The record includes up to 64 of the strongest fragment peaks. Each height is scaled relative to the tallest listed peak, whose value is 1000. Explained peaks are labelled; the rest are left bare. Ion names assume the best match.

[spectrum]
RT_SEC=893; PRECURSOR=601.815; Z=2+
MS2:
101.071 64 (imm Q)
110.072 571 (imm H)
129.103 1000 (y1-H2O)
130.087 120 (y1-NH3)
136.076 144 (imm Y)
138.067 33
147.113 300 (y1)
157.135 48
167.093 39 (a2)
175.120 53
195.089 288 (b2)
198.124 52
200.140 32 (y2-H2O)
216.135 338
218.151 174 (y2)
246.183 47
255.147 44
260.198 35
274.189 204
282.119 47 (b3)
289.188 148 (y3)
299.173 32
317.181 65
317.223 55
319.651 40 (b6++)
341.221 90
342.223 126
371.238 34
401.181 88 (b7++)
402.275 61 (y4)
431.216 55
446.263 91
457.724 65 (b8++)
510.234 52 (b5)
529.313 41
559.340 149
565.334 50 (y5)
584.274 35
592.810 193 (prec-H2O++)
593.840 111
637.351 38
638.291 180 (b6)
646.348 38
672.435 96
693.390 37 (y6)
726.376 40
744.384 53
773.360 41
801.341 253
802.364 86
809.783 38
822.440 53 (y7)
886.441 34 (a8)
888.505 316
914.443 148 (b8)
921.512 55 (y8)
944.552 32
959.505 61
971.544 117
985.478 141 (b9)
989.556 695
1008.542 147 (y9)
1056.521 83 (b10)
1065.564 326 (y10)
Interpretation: HGSVEQYLAAK
Confidence in the match: 0.99
Modified residues: none
Calculated mass: 1201.6091 Da
Protein match: UDP-N-acetylmuramoylalanine--D-glutamate ligase (murD, A0A8S0X6Y9)
Location: 206-216
Observed mass: 1201.615 Da
Residues whose order the peaks leave open: none

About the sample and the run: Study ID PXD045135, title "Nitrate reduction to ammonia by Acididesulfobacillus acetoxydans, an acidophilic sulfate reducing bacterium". Species: Acididesulfobacillus acetoxydans. Protein digestion was performed with trypsin. Which instrument and fragmentation? Orbitrap Exploris 480 and HCD.